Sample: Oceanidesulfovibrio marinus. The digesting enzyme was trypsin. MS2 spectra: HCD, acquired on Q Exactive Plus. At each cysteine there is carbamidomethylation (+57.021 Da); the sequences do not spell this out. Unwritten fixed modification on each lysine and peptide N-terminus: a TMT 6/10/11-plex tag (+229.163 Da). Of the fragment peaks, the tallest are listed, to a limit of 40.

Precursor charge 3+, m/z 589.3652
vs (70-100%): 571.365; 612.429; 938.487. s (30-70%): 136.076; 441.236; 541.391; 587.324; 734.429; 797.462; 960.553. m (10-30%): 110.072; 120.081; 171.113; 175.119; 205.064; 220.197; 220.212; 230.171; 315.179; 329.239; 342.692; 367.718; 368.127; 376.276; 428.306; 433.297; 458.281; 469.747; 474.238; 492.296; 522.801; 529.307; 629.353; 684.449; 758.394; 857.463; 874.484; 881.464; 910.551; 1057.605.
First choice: VVIAPPPGLLELYR
Estimated confidence: 0.99
PTMs: only the fixed ones | Molecular formula: C82[13C]4H141N18[15N]O20 | Theoretical neutral mass: 1765.0705 Da | Precursor mass error: +1.9 ppm | Share of listed intensity explained: 30% | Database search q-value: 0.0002 | Source protein: Ribosome maturation factor RimM (rimM, A0ABX6NG59) | Protein positions: 179-192 | Protein's organism: Oceanidesulfovibrio marinus | Observed mass: 1765.074 Da | Order not shown by the fragments: P7-Y13
Interpreted peaks:
136.076 → imm Y
175.119 → y1
230.171 → whole tag
329.239 → b1
428.306 → b2
529.307 → y9++
541.391 → b3
612.429 → b4
960.553 → y8
1057.605 → y9